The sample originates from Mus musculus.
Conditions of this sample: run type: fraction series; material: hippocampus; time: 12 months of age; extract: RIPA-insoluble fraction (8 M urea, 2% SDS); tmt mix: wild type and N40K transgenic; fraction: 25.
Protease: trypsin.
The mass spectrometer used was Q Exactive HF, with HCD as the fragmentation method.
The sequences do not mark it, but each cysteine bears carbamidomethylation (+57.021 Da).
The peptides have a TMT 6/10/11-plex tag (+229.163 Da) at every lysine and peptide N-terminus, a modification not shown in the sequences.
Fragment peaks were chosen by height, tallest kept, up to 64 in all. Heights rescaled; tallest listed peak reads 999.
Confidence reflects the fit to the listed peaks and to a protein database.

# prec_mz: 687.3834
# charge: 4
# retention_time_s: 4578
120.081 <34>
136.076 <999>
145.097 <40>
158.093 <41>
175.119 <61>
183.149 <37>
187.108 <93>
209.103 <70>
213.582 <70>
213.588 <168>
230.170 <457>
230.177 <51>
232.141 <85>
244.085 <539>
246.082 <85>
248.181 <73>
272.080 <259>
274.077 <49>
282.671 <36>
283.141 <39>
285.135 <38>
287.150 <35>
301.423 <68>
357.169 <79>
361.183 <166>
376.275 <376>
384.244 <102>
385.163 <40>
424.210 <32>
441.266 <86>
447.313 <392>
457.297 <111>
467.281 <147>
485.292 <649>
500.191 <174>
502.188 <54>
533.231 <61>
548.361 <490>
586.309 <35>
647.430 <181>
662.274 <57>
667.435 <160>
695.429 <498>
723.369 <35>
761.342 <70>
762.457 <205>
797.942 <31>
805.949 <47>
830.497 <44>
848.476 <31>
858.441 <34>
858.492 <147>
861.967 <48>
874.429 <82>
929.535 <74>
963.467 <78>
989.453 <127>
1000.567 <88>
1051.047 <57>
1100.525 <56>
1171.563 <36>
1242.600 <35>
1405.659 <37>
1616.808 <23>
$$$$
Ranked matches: {"PGTPLYAAHFRPGQYVDVTAK": "very strong, 99%"}
Modifications: only the fixed ones | Elemental formula: C122[13C]8H198N30[15N]2O33 | Theoretical neutral mass: 2745.5008 Da | Matched intensity: 62% | Protein: Large ribosomal subunit protein uL3m (Mrpl3, Q99N95) | Species: Mus musculus | Order not shown by the fragments: P1-G2, P4-L5, H9-G13, Y15-V16
Fragment matches:
136.08 immonium Y
485.29 b3
695.43 b5
548.36 y3
230.17 intact tag
447.31 y2
376.28 y1
762.46 y5
647.43 y4
667.44 a5
858.49 b6
467.28 b3-H2O
457.30 a3
384.24 b2
1000.57 b8
929.54 b7
209.10 internal AH
861.97 b14²⁺
830.50 a6
283.14 internal PGQ
285.14 internal HF
120.08 immonium F
797.94 b13²⁺